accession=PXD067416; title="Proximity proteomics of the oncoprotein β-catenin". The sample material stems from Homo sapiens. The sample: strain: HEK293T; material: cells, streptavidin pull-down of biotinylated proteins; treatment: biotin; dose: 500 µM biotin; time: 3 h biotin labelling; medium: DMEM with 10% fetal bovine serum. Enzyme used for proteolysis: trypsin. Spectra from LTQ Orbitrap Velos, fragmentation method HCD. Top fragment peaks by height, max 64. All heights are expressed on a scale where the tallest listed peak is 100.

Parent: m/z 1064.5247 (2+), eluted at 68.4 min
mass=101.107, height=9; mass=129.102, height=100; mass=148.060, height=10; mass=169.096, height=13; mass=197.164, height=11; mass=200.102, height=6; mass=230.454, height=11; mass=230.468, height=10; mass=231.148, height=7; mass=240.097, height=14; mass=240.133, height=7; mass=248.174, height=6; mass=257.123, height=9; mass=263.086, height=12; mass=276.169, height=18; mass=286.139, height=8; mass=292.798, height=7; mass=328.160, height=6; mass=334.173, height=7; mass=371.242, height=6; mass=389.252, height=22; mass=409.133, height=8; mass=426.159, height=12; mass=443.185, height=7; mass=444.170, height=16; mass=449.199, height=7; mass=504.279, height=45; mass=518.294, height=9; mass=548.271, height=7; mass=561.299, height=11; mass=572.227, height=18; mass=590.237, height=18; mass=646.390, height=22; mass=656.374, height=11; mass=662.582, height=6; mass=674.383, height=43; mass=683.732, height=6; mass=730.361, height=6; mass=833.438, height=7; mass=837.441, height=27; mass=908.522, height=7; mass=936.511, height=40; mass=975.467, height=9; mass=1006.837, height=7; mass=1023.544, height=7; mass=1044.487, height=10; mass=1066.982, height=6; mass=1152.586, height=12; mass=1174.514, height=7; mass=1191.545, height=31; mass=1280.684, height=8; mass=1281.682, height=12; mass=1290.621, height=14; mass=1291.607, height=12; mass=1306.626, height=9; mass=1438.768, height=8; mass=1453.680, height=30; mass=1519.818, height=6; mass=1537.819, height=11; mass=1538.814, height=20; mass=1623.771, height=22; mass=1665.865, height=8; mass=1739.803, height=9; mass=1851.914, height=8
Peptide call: KFLDGIYVSEKGTVQQADE with an M+1 precursor
Reliability: strong
Bond coverage: 15 of 18
Source protein: Large ribosomal subunit protein uL6 (RPL9, P32969)
Residues: 174-192
Taxon: Homo sapiens
Observed mass: 2127.035 Da (M+1 peak)
Residues whose order the peaks leave open: K1-F2, G12-T13, Q16-A17
Identified fragments: 148.060 -> y1; 263.086 -> y2; 590.237 -> y5; 975.467 -> y9; 1191.545 -> y11; 1290.621 -> y12; 1453.680 -> y13; 1623.771 -> y15; 276.169 -> b2; 389.252 -> b3; 504.279 -> b4; 561.299 -> b5; 674.383 -> b6; 837.441 -> b7; 936.511 -> b8; 1023.544 -> b9; 1152.586 -> b10; 1280.684 -> b11; 1438.768 -> b13; 1537.819 -> b14; 1665.865 -> b15; 833.438 -> b15^2; 444.170 -> y4-H2O; 572.227 -> y5-H2O; 1174.514 -> y11-NH3; 371.242 -> b3-H2O; 656.374 -> b6-H2O; 1519.818 -> b14-H2O; 101.107 -> a1; 248.174 -> a2; 646.390 -> a6; 908.522 -> a8; 200.102 -> int. QA; 257.123 -> int. QQ; 286.139 -> int. LDG; 328.160 -> int. QQA; 334.173 -> int. GIY; 443.185 -> int. QQAD; 449.199 -> int. DGIY; 1281.682 -> b11 iso1; 1291.607 -> y12 iso1; 1538.814 -> b14 iso1